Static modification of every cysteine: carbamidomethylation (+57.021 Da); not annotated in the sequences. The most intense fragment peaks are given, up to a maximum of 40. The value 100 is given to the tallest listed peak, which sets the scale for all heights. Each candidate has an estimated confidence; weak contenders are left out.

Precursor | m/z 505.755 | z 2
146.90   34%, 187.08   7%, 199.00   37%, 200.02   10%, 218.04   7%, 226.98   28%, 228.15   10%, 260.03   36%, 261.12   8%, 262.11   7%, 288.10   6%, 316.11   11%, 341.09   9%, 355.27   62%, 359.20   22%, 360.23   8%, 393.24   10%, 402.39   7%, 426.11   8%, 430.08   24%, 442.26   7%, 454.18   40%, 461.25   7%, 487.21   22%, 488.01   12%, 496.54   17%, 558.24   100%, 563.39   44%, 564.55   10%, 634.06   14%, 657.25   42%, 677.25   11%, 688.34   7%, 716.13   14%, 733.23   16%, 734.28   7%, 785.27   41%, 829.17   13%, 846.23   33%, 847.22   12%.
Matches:
1. EGFNGM[Oxidation]VIK - 0.99
Modifications: oxidation on M6
Chemical formula: C44H71N11O14S
Intensity explained: 38%
Cleavages seen: 6 of 8
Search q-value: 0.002
Taxon: Escherichia coli
Precursor neutral mass: 1009.495 Da
Fragment assignments: 146.90: y1; 187.08: b2; 260.03: y2; 316.11: b3-H2O; 341.09: y3-H2O; 359.20: y3; 430.08: b4-H2O; 487.21: b5-H2O; 496.54: parent-H2O++; 563.39: y5; 564.55: y5 M+1; 634.06: b6-H2O; 677.25: y6; 733.23: b7-H2O; 846.23: b8-H2O

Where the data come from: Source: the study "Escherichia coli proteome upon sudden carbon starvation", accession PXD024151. The biological material was derived from Escherichia coli. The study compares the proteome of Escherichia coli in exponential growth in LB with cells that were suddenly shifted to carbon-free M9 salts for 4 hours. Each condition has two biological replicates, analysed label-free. Conditions of this sample: material: cells. The proteins had been digested by trypsin. The peptide ions were fragmented by CID; the mass spectrometer was LTQ Orbitrap Elite. Fragment tolerance: 0.5 m/z.